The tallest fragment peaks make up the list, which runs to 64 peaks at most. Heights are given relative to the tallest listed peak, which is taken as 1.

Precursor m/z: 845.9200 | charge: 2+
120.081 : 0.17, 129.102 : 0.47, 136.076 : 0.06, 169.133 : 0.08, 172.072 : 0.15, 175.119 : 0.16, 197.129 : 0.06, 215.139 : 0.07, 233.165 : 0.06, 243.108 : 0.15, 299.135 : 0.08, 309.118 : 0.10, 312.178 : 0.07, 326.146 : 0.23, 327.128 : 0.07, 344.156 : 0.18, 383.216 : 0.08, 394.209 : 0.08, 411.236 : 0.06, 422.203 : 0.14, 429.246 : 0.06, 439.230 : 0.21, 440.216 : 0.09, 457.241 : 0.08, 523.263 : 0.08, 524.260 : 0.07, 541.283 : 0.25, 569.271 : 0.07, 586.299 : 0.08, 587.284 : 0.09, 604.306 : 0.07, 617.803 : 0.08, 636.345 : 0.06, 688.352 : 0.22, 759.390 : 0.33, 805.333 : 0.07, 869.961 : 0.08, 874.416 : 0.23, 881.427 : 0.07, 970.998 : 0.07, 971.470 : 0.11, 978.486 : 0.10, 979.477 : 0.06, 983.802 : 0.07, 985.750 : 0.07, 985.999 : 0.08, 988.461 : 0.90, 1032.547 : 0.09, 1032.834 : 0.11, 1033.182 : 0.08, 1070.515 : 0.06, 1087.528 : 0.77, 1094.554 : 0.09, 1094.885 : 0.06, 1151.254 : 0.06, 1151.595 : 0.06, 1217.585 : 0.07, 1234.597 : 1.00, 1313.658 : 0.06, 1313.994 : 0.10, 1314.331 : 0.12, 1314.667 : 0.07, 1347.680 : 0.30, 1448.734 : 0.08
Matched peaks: imm. F = 120.081; b2 = 172.072; y1 = 175.119; int. TL-H2O = 197.129; int. TL = 215.139; b3 = 243.108; y2 = 312.178; b4-H2O = 326.146; b4-NH3 = 327.128; b4 = 344.156; y3 = 383.216; a5 = 429.246; b5-H2O = 439.230; b5-NH3 = 440.216; b5 = 457.241; y5-NH3 = 524.260; y5 = 541.283; b6-H2O = 586.299; b6-NH3 = 587.284; b6 = 604.306; y11 2+ = 617.803; y6 = 688.352; y7 = 759.390; y8 = 874.416; y9 = 988.461; y10 = 1087.528; y11 = 1234.597; y12 = 1347.680; y13 = 1448.734
Ranking:
* GNATLFVNDAFGTAHR	0.99
Mods: none
Chemical formula: C74H111N23O23
Matched intensity: 67%
Backbone bonds with an ion: 13 of 15
Protein: Phosphoglycerate kinase (pgk, B2UKW8)
Position in protein: 136-151
Organism: Akkermansia muciniphila
Observed mass: 1689.825 Da
Termini: one end was not made by the enzyme

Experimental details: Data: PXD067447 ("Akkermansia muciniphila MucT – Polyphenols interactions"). Source organism: Akkermansia muciniphila ATCC BAA-835. The study examines how the gut bacterium Akkermansia muciniphila MucT adapts at the proteome level to dietary proanthocyanidins, with attention to iron acquisition and xenosiderophore uptake. Cultures were grown in basal medium with cranberry PACs, grape skin PACs, urolithin A or a vehicle control, in triplicate, and harvested after 12 and 21 hours. Conditions of this sample: strain: MucT (ATCC BAA-835); material: cells; medium: basal medium; treatment: vehicle control; time: 12 h. Proteins were cut into peptides with trypsin. Acquisition details: instrument Orbitrap Exploris 480, fragmentation HCD.